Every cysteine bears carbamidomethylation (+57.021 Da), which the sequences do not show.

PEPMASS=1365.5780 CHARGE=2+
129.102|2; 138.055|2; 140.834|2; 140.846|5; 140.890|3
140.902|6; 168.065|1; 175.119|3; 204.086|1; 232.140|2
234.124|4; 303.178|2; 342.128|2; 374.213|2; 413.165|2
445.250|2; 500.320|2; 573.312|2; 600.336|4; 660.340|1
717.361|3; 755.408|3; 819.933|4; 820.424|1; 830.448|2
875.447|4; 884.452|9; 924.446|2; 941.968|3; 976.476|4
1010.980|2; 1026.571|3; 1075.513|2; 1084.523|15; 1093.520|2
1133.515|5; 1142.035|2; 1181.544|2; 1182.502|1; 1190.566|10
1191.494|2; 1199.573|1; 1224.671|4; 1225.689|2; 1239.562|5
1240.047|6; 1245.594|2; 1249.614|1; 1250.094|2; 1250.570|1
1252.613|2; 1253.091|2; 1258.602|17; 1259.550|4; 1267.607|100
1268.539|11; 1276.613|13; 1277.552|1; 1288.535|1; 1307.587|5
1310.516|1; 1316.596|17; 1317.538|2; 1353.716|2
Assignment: GPPDFS(ph)S(ph)DEEREPTPVLGSGAAAAGR 99%
Modifications: phosphorylation on S6 and phosphorylation on S7; Chemical formula: C108H170N32O47P2; Error: +1.6 ppm; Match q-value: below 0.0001; Species: Homo sapiens; Order not fixed by the main ion series: G1-P2, P3-D4, F5-S7, P13-T14, P15-V16, G20-A21
Matched peaks:
129.102|2 ?; 138.055|2 ?; 140.834|2 ?; 140.846|5 ?; 140.890|3 ?
140.902|6 ?; 168.065|1 ?; 175.119|3 y1; 204.086|1 ?; 232.140|2 y2
234.124|4 b3-H2O; 303.178|2 y3; 342.128|2 ?; 374.213|2 y4; 413.165|2 ?
445.250|2 y5; 500.320|2 ?; 573.312|2 y7; 600.336|4 ?; 660.340|1 y8
717.361|3 y9; 755.408|3 y16 2+; 819.933|4 y17 2+; 820.424|1 ?; 830.448|2 y10
875.447|4 y18-H2O 2+; 884.452|9 y18 2+; 924.446|2 ?; 941.968|3 y19 2+; 976.476|4 y20-H3PO4 2+
1010.980|2 ?; 1026.571|3 y12; 1075.513|2 ?; 1084.523|15 ?; 1093.520|2 ?
1133.515|5 y22-H3PO4 2+; 1142.035|2 ?; 1181.544|2 ?; 1182.502|1 y22 2+; 1190.566|10 ?
1191.494|2 ?; 1199.573|1 ?; 1224.671|4 y14; 1225.689|2 ?; 1239.562|5 y24-H3PO4 2+
1240.047|6 ?; 1245.594|2 ?; 1249.614|1 ?; 1250.094|2 ?; 1250.570|1 ?
1252.613|2 ?; 1253.091|2 ?; 1258.602|17 ?; 1259.550|4 ?; 1267.607|100 ?
1268.539|11 ?; 1276.613|13 ?; 1277.552|1 ?; 1288.535|1 y24 2+; 1307.587|5 ?
1310.516|1 ?; 1316.596|17 parent-H3PO4 2+; 1317.538|2 ?; 1353.716|2 y15

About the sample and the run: The specimen is from Homo sapiens. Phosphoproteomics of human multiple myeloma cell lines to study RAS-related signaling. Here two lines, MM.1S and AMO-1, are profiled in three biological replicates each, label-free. The digest was prepared with trypsin. Fragment spectra were generated by HCD and measured on Q Exactive Plus.